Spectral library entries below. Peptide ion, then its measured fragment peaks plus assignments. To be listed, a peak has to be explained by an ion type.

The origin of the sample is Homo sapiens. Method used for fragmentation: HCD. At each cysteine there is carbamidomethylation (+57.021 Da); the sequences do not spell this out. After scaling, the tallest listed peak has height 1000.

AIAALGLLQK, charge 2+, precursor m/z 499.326
115.087:20 <internal AA-CO>|129.103:38 <y1-H2O+>|130.087:22 <y1-NH3+>|143.082:23 <internal AA>|147.113:74 <y1+>|157.134:1000 <a2+>|
185.129:424 <b2+>|242.149:23 <internal LQ>|256.166:304 <b3+>|258.145:23 <y2-NH3+>|275.171:29 <y2+>|284.199:20 <internal LGL>|
299.209:42 <a4+>|327.204:230 <b4+>|388.256:82 <y3+>|463.808:174 <y9++>|501.340:26 <y4+>|558.363:451 <y5+>|
671.445:256 <y6+>|742.483:217 <y7+>|813.523:724 <y8+>
Confidence in the match: high, 99%

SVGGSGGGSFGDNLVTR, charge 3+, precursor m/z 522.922
120.081:1000 <imm. F>|159.113:807 <a2+>|169.097:45 <b2-H2O+>|173.128:184 <internal VT-CO>|175.119:220 <y1+>|177.102:245 <internal FG-CO>|
187.108:161 <b2+>|200.140:51 <internal NL-CO>|201.123:83 <internal VT>|202.082:43 <internal GGS>|205.097:89 <internal FG>|228.134:69 <internal NL>|
276.166:177 <y2+>|283.141:51 <b4-H2O+>|375.235:313 <y3+>|488.318:103 <y4+>|602.361:185 <y5+>|717.392:89 <y6+>|
757.377:71 <y7-NH3+>|774.409:340 <y7+>|921.477:79 <y8+>
Confidence in the match: high, 99%

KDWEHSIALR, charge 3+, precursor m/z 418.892
110.072:569 <imm. H>|157.134:46 <internal IA-CO>|158.093:67 <y1-NH3+>|159.092:111 <imm. W>|173.129:110 <internal SI-CO>|175.119:341 <y1+>|
185.128:37 <internal IA>|201.124:50 <internal SI>|225.098:61 <internal HS>|227.103:67 <b2-NH3+>|244.130:43 <b2+>|249.098:66 <internal EH-H2O>|
267.109:88 <internal EH>|271.176:94 <y2-NH3+>|272.159:55 <internal SIA>|274.119:263 <internal DW-CO>|288.203:71 <y2+>|302.114:159 <internal DW>|
316.130:41 <internal WE>|339.706:218 <y6-H2O++>|340.146:125 <b5-NH3++>|342.214:76 <y3-NH3+>|348.660:82 <b5++>|348.711:277 <y6++>|
359.240:555 <y3+>|383.663:75 <b6-NH3++>|404.228:114 <y7-H2O++>|412.885:59 <prec-H2O+++>|472.324:445 <y4+>|497.266:49 <y8-H2O++>|
497.761:94 <y8-NH3++>|506.273:103 <y8++>|540.222:42 <internal WEHS>|541.239:39 <b4-H2O+>|541.343:81 <y5-H2O+>|542.226:103 <b4-NH3+>|
554.781:205 <y9-H2O++>|559.356:1000 <y5+>|563.786:324 <y9++>|568.214:64 <internal DWEH>|678.404:119 <y6-H2O+>|696.416:341 <y6+>|
807.447:70 <y7-H2O+>|825.457:209 <y7+>
Confidence in the match: high, 99%

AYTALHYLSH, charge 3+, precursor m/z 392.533
110.072:463 <imm. H>|136.076:1000 <imm. Y>|145.097:143 <internal TA-CO>|156.077:374 <y1+>|173.092:129 <internal TA>|201.123:48 <internal LS>|
207.113:436 <a2+>|223.155:23 <internal LH-CO>|225.098:98 <y2-H2O+>|235.107:51 <b2+>|237.123:38 <internal YT-CO>|243.109:193 <y2+>|
247.109:44 <internal YT-H2O>|251.124:13 <y4-H2O++>|251.150:91 <internal LH>|265.118:11 <internal YT>|273.135:42 <internal HY-CO>|301.129:72 <internal HY>|
318.145:40 <b3-H2O+>|319.657:19 <y5-H2O++>|322.187:48 <internal ALH>|328.661:201 <y5++>|338.183:17 <y3-H2O+>|356.193:82 <y3+>|
385.203:79 <y6++>|414.214:71 <internal LHY>|420.722:47 <y7++>|423.235:37 <internal TALH>|462.240:18 <y8-H2O++>|471.247:82 <y8++>|
501.246:38 <y4-H2O+>|519.256:150 <y4+>|543.773:19 <y9-H2O++>|656.314:113 <y5+>|769.396:42 <y6+>
Confidence in the match: high, 99%

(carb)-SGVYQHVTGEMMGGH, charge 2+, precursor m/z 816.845
213.098:343 <y2+>|259.139:361 <a3+>|270.119:736 <y3+>|287.134:823 <b3+>|292.128:146 <internal YQ>|401.159:369 <y4+>|
450.198:250 <b4+>|528.221:309 <y10++>|532.198:273 <y5+>|583.244:112 <y11-H2O++>|583.741:166 <y11-NH3++>|673.782:410 <y12++>|
687.317:101 <a6+>|715.314:434 <b6+>|718.262:414 <y7+>|751.828:235 <y14++>|807.841:145 <prec-H2O++>|808.327:499 <prec-NH3++>|
814.383:323 <b7+>|819.309:1000 <y8+>|915.429:167 <b8+>|918.379:700 <y9+>|1055.436:978 <y10+>|1101.496:232 <b10+>|
1166.472:222 <y11-NH3+>|1183.494:133 <y11+>|1232.533:177 <b11+>|1346.557:349 <y12+>|1363.574:128 <b12+>|1477.619:256 <b14+>
Confidence in the match: high, 99%

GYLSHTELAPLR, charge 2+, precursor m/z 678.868
136.076:155 <imm. Y>|175.119:323 <y1+>|193.097:332 <a2+>|197.104:35 <internal SH-CO>|201.124:32 <internal LS>|221.092:196 <b2+>|
225.098:183 <internal SH>|239.115:51 <internal HT>|249.160:38 <internal YL-CO>|277.154:30 <internal YL>|368.231:181 <y3-NH3+>|385.258:177 <y3+>|
456.295:210 <y4+>|459.762:293 <y8-H2O++>|468.766:187 <y8++>|503.279:129 <y9-H2O++>|512.278:120 <y9++>|559.824:40 <y10-H2O++>|
568.826:41 <y10++>|569.379:266 <y5+>|669.864:56 <prec-H2O++>|698.424:429 <y6+>|781.458:37 <y7-H2O+>|799.467:1000 <y7+>|
901.451:46 <b8+>|918.527:50 <y8-H2O+>|936.528:421 <y8+>|1005.542:51 <y9-H2O+>|1023.552:622 <y9+>|1136.644:140 <y10+>
Confidence in the match: high, 99%